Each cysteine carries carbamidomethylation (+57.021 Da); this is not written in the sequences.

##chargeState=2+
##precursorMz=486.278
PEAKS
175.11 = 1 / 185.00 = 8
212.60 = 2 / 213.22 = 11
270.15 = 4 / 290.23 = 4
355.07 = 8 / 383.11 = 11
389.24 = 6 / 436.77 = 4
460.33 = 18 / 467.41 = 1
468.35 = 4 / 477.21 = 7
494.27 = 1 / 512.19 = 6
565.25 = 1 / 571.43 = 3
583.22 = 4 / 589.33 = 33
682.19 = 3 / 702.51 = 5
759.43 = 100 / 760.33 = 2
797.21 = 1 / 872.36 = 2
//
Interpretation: VLGLEAVDR
ID confidence: 99%
Modified residues: none
Taxon: Oryza sativa
Neutral mass: 970.541 Da
Assigned peaks: 175.11 y1, 185.00 a2, 213.22 b2, 270.15 b3, 290.23 y2, 383.11 b4, 389.24 y3, 436.77 y8²⁺, 460.33 y4, 477.21 precursor-H2O²⁺, 494.27 b5-H2O, 512.19 b5, 565.25 b6-H2O, 571.43 y5-H2O, 583.22 b6, 589.33 y5, 682.19 b7, 702.51 y6, 759.43 y7, 760.33 y7+i, 872.36 y8

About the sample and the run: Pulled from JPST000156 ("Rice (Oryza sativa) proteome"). Source species: Oryza sativa. Sample details: material: undifferentiated cultured cells; extract: tryptic digest; fraction: IEF fraction 1. Protease for the digest: trypsin. The instrument used was LTQ Orbitrap. The fragment scans are low resolution (about ±0.5 m/z).